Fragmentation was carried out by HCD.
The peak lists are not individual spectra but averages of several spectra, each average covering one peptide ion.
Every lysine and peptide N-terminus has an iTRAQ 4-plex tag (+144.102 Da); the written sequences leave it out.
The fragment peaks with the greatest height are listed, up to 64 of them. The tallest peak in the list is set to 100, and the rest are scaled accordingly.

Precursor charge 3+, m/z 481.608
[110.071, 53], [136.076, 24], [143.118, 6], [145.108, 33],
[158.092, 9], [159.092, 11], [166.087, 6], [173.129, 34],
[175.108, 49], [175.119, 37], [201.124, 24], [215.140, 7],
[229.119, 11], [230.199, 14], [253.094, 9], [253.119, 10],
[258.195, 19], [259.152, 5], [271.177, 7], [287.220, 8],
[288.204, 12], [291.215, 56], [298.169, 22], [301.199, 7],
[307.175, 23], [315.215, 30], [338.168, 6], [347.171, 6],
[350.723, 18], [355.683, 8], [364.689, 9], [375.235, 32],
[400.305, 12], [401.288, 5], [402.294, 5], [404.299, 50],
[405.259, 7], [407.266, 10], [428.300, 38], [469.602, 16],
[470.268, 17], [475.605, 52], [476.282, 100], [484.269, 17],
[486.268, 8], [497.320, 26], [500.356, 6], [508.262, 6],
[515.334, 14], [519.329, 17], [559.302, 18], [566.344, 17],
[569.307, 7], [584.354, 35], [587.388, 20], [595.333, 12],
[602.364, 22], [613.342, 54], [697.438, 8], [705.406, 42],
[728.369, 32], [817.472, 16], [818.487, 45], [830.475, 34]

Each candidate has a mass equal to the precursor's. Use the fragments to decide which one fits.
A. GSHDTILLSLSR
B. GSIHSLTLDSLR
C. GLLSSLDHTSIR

C

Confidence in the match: 99%
Peak annotations:
imm. H: 110.071
tag ion: 145.108
y1-NH3: 158.092
LS-CO internal: 173.129
y1: 175.119
LS internal: 201.124
LD internal: 229.119
DH internal: 253.094
y2-NH3: 271.177
a2: 287.220
y2: 288.204
y5-H2O^2: 298.169
y5^2: 307.175
b2: 315.215
y6-H2O^2: 355.683
y6^2: 364.689
y3: 375.235
a3: 400.305
b3: 428.300
parent-H2O^3: 475.605
y4: 476.282
b8^2: 484.269
b4-H2O: 497.320
y9^2: 508.262
b4: 515.334
b10-H2O^2: 569.307
b5-H2O: 584.354
y5-H2O: 595.333
b5: 602.364
y5: 613.342
b6-H2O: 697.438
y6: 728.369
b7: 830.475